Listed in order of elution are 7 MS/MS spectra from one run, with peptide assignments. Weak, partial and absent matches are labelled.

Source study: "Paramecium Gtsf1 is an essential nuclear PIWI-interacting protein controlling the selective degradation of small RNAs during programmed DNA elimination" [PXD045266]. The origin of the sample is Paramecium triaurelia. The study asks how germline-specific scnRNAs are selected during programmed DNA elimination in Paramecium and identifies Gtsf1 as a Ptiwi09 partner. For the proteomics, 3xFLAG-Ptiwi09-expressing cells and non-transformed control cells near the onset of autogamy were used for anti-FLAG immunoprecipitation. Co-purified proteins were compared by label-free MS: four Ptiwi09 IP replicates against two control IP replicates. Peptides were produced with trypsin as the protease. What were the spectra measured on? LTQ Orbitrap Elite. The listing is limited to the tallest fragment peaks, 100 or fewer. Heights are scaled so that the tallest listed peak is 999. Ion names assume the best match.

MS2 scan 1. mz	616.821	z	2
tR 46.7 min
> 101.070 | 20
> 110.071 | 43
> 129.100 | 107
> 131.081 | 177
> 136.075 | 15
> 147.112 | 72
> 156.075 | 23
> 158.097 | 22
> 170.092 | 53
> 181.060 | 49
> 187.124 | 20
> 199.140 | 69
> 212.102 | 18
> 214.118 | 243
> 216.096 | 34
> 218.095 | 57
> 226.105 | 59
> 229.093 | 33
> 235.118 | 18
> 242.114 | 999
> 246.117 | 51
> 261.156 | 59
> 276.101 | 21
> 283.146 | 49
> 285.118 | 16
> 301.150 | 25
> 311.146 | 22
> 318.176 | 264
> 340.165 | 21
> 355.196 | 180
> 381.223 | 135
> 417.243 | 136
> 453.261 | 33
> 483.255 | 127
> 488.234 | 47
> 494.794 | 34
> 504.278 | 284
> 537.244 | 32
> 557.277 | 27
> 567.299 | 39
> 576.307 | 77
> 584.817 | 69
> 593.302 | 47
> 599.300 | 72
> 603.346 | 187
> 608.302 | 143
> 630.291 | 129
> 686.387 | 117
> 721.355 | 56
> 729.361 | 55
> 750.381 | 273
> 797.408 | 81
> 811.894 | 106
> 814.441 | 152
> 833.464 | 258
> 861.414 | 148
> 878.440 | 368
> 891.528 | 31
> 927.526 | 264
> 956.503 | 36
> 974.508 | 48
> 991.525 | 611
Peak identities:
147.112,y1 +K
261.156,y2 +N
318.176,y3 +G
417.243,y4 +V
504.278,y5 +S
603.346,y6 +V
750.381,y7 +M[Oxidation]
878.440,y8 +Q
991.525,y9 +L
242.114,b2 +[Delta:H(2)C(2)]-SQ
355.196,b3 +L
483.255,b4 +Q
630.291,b5 +M[Oxidation]
729.361,b6 +V
301.150,y3-NH3
686.387,y7-CH4SO
814.441,y8-CH4SO
861.414,y8-NH3
927.526,y9-CH4SO
214.118,a2
584.817,precursor-CH4SO²⁺
608.302,precursor-NH3²⁺
276.101,QM[Oxidation] internal
101.070,imm. Q
Hits:
1. [Delta:H(2)C(2)]-SQLQM[Oxidation]VSVGNK (prob. 85%)
2. something unlisted (prob. 15%)
Intensity explained: 70%
Bonds covered: 9 of 10

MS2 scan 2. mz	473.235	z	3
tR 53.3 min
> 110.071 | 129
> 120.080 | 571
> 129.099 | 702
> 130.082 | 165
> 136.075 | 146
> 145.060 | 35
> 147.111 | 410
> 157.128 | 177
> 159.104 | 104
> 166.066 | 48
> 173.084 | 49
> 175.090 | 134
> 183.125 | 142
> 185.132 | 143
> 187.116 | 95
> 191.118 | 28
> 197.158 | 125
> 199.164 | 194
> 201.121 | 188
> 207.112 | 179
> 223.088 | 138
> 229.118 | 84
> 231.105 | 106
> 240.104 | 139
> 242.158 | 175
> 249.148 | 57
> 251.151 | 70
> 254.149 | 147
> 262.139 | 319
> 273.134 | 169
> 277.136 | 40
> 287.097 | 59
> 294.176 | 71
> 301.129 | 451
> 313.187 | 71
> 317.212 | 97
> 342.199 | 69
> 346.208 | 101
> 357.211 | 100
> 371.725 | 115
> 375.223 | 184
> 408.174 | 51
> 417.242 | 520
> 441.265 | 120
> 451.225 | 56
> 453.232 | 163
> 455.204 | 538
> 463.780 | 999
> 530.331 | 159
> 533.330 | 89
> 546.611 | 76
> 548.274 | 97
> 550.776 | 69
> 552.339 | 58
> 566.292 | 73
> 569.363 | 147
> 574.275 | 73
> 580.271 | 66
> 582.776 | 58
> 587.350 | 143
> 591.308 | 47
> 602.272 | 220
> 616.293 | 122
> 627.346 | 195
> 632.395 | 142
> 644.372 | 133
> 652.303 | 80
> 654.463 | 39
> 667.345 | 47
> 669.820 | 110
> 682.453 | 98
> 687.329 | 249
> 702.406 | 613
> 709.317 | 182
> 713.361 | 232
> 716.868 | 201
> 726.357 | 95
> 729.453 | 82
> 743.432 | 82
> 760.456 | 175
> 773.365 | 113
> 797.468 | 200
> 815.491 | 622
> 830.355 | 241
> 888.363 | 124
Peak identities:
147.111,y1 +K
346.208,y3 +QA
417.242,y4 +A
530.331,y5 +I
644.372,y6 +N
301.129,b2 +HY
455.204,b4 +PG
602.272,b5 +F
888.363,b8 +N[Deamidated]GN
201.121,y2-NH3
627.346,y6-NH3
550.776,y11-NH3²⁺
273.134,a2
574.275,a5
287.097,N[Deamidated]GN internal
313.187,IAQ internal
110.071,imm. H
120.080,imm. F
136.075,imm. Y
Hits:
1. HYPGFN[Deamidated]GNIAQAK (prob. 85%)
2. something unlisted (prob. 15%)
Intensity explained: 30%
Bonds covered: 8 of 12
From protein: Uncharacterized protein (POCTA_138.1.T0090058, A0A8S1SCR8)
Position in protein: 2371-2383

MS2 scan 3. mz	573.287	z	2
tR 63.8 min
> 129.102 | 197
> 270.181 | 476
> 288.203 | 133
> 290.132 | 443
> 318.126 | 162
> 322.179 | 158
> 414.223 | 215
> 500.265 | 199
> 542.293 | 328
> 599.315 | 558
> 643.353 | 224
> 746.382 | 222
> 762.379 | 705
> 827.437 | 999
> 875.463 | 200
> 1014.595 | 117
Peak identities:
288.203,y2 +IR
643.353,y6
322.179,y6²⁺
827.437,y8 +PS
414.223,y8²⁺
318.126,b2 +MW
290.132,a2
Hits:
1. MWPSPNGSIR selected as M+1 (prob. 50%)
2. something unlisted (prob. 50%)

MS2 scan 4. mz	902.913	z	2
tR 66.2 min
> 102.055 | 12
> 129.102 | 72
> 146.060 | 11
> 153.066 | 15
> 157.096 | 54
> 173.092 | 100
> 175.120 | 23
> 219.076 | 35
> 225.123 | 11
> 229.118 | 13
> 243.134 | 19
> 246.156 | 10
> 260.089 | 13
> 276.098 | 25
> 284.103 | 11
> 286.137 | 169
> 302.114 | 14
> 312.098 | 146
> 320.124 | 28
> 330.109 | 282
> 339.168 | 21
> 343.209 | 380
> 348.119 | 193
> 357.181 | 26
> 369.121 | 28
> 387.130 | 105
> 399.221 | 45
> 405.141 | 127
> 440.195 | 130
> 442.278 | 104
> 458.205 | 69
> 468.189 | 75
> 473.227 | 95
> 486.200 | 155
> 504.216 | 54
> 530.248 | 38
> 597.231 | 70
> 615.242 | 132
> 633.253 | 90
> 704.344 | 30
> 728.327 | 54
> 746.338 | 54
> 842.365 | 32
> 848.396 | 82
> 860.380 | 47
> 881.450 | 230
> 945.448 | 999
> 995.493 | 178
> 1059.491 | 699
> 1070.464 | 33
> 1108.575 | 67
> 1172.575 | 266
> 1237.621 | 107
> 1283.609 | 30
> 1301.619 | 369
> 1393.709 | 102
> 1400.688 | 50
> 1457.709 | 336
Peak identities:
175.120,y1 +R
246.156,y2 +A
343.209,y3 +P
442.278,y4 +V
704.344,y6 +M[Oxidation]D
848.396,y8 +GS
945.448,y9 +P
473.227,y9²⁺
1059.491,y10 +N
530.248,y10²⁺
1172.575,y11 +I
1301.619,y12 +E
1400.688,y13 +V
1457.709,y14 +G
348.119,b2 +EW[Dioxidation]
405.141,b3 +G
633.253,b5 +VE
746.338,b6 +I
860.380,b7 +N
881.450,y9-CH4SO
995.493,y10-CH4SO
1108.575,y11-CH4SO
1237.621,y12-CH4SO
1283.609,y12-H2O
1393.709,y14-CH4SO
330.109,b2-H2O
387.130,b3-H2O
486.200,b4-H2O
615.242,b5-H2O
728.327,b6-H2O
842.365,b7-H2O
102.055,a1
320.124,a2
129.102,GV-CO internal
157.096,GV internal
225.123,EI-H2O internal
229.118,VE internal
243.134,EI internal
276.098,W[Dioxidation]G internal
399.221,GVEI internal
Hits:
1. EW[Dioxidation]GVEINPGSM[Oxidation]DVPAR (prob. 90%)
Intensity explained: 85%
Bonds covered: 12 of 15

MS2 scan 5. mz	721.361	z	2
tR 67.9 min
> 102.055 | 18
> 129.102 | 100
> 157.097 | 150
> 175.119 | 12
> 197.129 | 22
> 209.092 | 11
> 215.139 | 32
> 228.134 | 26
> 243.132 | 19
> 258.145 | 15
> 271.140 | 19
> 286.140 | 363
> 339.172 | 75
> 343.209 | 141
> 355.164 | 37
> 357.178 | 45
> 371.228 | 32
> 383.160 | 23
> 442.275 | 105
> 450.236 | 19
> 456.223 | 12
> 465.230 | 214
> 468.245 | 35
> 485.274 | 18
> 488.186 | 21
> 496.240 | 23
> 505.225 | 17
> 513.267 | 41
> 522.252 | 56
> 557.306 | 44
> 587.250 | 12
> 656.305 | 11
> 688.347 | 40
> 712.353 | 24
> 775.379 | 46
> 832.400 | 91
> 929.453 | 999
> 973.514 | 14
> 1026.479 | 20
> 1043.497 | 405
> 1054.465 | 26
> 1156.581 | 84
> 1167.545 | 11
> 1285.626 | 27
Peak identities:
175.119,y1 +R
343.209,y3 +PA
442.275,y4 +V
557.306,y5 +D
688.347,y6 +M
775.379,y7 +S
832.400,y8 +G
929.453,y9 +P
465.230,y9²⁺
1043.497,y10 +N
522.252,y10²⁺
1156.581,y11 +I
1285.626,y12 +E
157.097,b2 +GV
286.140,b3 +E
513.267,b5 +IN
456.223,y9-H2O²⁺
1026.479,y10-NH3
496.240,b5-NH3
129.102,a2
258.145,a3
485.274,a5
712.353,precursor-H2O²⁺
197.129,VP internal
215.139,EI-CO internal
228.134,IN internal
243.132,EI internal
357.178,EIN internal
587.250,PGSMDV internal
102.055,imm. E
Hits:
1. GVEINPGSMDVPAR (prob. 99%)
Intensity explained: 90%
Bonds covered: 11 of 13
Cleavage: one end was not made by the enzyme

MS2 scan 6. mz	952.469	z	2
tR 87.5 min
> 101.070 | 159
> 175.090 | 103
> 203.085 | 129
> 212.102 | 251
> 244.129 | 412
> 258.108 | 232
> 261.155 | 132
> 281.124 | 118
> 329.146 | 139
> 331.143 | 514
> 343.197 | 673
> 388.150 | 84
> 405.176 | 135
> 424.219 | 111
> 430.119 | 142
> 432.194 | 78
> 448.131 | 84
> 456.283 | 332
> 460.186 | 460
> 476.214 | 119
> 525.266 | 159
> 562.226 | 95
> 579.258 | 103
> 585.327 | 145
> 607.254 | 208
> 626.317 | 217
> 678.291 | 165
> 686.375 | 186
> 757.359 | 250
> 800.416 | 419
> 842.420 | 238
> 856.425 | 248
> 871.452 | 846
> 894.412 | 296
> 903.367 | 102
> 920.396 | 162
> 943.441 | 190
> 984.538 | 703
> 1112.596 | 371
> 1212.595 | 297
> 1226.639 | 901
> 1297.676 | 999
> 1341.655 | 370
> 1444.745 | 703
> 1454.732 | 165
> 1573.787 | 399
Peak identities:
244.129,y2 +N[Ammonia-loss]K
343.197,y3 +V
456.283,y4 +I
585.327,y5 +E
686.375,y6 +T
800.416,y7 +N
871.452,y8 +A
984.538,y9 +L
1112.596,y10 +Q
1226.639,y11 +N
1297.676,y12 +A
1444.745,y13 +F
1573.787,y14 +E
203.085,b2 +MA
331.143,b3 +Q
460.186,b4 +E
607.254,b5 +F
678.291,b6 +A
920.396,b8 +NQ
842.420,y15-H2O²⁺
903.367,b8-NH3
175.090,a2
432.194,a4
579.258,a5
258.108,QE internal
329.146,AQE internal
405.176,QEF internal
476.214,AQEF internal
101.070,imm. Q
Hits:
1. MAQEFANQLANTEIVN[Ammonia-loss]K (prob. 65%)
2. something unlisted (prob. 35%)

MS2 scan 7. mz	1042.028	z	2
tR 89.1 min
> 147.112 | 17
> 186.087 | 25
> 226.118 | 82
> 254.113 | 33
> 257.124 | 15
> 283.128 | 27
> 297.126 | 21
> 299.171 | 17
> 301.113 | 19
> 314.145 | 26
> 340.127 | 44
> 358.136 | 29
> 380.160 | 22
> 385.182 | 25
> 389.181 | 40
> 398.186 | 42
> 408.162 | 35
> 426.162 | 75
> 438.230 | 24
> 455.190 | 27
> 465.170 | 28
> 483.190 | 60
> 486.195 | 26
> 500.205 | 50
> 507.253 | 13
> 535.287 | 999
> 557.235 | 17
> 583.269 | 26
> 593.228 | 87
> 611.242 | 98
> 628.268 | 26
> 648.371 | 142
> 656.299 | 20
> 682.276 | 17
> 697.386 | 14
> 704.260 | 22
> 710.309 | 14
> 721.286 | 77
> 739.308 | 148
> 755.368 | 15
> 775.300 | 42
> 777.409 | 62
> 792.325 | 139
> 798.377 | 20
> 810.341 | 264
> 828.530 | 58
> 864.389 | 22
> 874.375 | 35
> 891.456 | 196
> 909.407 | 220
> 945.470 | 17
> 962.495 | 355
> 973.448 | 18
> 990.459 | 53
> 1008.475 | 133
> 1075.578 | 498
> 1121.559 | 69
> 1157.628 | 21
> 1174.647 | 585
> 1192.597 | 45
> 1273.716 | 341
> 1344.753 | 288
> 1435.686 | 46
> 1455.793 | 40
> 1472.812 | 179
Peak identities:
147.112,y1 +K
438.230,y3 +QY
535.287,y4 +P
648.371,y5 +L
777.409,y6 +E
891.456,y7 +N
962.495,y8 +A
1075.578,y9 +L
1174.647,y10 +V
1273.716,y11 +V
1344.753,y12 +A
1472.812,y13 +Q
254.113,b3 +D[Dehydrated]GV
426.162,b5 +GD
611.242,b7 +GQ
739.308,b8 +Q
810.341,b9 +A
909.407,b10 +V
1008.475,b11 +V
1121.559,b12 +L
1192.597,b13 +A
1435.686,b15 +NE
945.470,y8-NH3
1157.628,y10-NH3
1455.793,y13-NH3
465.170,b6-H2O
593.228,b7-H2O
721.286,b8-H2O
792.325,b9-H2O
990.459,b11-H2O
226.118,a3
186.087,GQ internal
257.124,QQ internal
299.171,QAV internal
301.113,DGQ internal
314.145,GQQ internal
358.136,GDGQ internal
385.182,GQQA internal
389.181,PQY internal
Hits:
1. D[Dehydrated]GVGDGQQAVVLANELPQYK (prob. 70%)
2. DGVGD[Dehydrated]GQQAVVLANELPQYK (prob. 15%)
3. something unlisted (prob. 15%)